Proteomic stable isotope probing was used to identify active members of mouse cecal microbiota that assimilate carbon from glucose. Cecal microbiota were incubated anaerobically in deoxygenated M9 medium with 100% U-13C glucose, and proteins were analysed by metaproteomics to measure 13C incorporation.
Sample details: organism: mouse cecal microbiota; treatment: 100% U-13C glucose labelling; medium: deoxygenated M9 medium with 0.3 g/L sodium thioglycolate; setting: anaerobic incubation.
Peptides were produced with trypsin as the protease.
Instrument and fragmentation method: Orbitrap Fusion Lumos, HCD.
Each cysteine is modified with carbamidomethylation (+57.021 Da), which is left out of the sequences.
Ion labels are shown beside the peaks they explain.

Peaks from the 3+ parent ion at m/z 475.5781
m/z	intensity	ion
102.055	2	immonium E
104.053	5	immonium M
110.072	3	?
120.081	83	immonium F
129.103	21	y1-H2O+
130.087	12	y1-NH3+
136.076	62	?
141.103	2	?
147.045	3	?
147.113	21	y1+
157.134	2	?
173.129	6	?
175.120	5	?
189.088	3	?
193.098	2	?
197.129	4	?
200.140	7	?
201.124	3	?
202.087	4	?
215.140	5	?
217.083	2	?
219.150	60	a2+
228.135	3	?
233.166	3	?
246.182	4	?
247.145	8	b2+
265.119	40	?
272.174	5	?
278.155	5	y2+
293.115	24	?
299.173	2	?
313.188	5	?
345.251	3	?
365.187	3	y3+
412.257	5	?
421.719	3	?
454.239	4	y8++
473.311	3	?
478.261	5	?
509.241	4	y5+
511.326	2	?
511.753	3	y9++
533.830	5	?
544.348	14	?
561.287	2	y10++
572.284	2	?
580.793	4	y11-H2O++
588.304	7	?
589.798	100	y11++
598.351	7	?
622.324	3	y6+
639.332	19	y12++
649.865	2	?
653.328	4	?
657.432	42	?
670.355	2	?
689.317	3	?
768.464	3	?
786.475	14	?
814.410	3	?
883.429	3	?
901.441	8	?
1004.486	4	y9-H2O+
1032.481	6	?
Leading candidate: FVGVDREIGSSMK
ID confidence: 0.99
Other possibilities: none in contention
Modified residues: none; Chemical formula: C61H101N17O20S; Calculated monoisotopic mass: 1423.7129 Da; Explained intensity: 51%; Cleavages seen: 10 of 12; Residues the ladder does not order: R6-E7, G9-S10
Likely co-fragmented peptide: YELAQVVK (2+), giving y2+ 246.182, b2+ 293.115, y3+ 345.251, y4+ 473.311, y5+ 544.348, y6+ 657.432, y7+ 786.475